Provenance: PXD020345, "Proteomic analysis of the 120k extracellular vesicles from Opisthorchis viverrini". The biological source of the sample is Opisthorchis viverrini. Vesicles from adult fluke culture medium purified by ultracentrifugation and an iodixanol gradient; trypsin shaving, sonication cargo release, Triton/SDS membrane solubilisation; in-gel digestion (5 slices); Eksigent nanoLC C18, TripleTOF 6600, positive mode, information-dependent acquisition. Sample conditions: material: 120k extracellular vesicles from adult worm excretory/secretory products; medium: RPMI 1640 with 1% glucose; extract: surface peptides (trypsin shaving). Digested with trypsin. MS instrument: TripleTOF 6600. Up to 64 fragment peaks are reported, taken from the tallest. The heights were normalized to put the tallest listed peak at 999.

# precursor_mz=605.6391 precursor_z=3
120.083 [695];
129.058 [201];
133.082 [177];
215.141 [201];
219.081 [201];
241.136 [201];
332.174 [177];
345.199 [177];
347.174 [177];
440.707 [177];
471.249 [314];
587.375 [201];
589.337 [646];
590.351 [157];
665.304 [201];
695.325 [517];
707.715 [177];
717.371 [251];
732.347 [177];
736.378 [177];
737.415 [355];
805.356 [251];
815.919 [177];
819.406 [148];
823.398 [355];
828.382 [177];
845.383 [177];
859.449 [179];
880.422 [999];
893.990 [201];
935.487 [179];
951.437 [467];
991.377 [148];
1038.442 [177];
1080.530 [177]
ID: KFEALFQAGQYNEAAK (prob. 90%)
Error: -2.4 ppm | Matched intensity: 43%
Peak identities:
| m/z | ion |
|---|---|
| 120.083 | Imm-F |
| 440.707 | y8^2 |
| 589.337 | b5 |
| 695.325 | y6 |
| 823.398 | y7 |
| 880.422 | y8 |
| 935.487 | b8 |
| 951.437 | y9 |